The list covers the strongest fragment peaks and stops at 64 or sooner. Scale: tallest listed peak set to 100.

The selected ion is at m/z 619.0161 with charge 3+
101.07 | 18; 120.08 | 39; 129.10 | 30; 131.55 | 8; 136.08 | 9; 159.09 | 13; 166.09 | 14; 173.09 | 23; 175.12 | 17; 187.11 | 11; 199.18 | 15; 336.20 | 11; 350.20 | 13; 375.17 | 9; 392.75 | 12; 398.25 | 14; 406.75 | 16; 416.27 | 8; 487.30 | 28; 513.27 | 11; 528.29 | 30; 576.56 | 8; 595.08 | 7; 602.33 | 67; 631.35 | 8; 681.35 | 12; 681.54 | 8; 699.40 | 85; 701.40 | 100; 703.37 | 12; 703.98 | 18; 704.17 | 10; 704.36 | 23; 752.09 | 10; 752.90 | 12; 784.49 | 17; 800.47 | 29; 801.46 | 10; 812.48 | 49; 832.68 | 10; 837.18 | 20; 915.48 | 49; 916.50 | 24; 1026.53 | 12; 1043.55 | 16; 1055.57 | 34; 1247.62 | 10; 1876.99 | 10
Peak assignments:
y1: 175.12
y3: 416.27
y4: 487.30
y5: 602.33
y6: 701.40
y7: 800.47
y8: 915.48
y9: 1043.55
b4: 398.25
b7: 699.40
b7^2+: 350.20
b8: 812.48
b8^2+: 406.75
b10: 1055.57
b10^2+: 528.29
y9-17: 1026.53
y9-18^2+: 513.27
a8: 784.49
imm. Q: 101.07
imm. F: 120.08
Peptide candidates:
- GLRAPGFLQDVVDAQIR (firm, 99%)
Mods: none
Theoretical neutral mass: 1854.0112 Da
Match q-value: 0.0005
Source protein: Fe-S oxidoreductase (SAMN02745219_02671, A0A1M6JQL7)
Residues: 108-124
Cleavage: one end was not made by the enzyme
Order not fixed by the main ion series: G1-A4, P5-F7, Q15-I16

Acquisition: The sample originates from Desulfofundulus sp. TPOSR. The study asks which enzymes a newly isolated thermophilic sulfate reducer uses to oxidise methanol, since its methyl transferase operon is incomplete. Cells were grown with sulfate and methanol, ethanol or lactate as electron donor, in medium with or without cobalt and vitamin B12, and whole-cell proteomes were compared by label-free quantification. Conditions of this sample: strain: TPOSR (DSM 110707); genome: GCF_011393055.1; material: cells; treatment: methanol (20 mM) as electron donor; time: mid-exponential phase. Enzyme used for proteolysis: trypsin. Instrument: Orbitrap Exploris 480, HCD.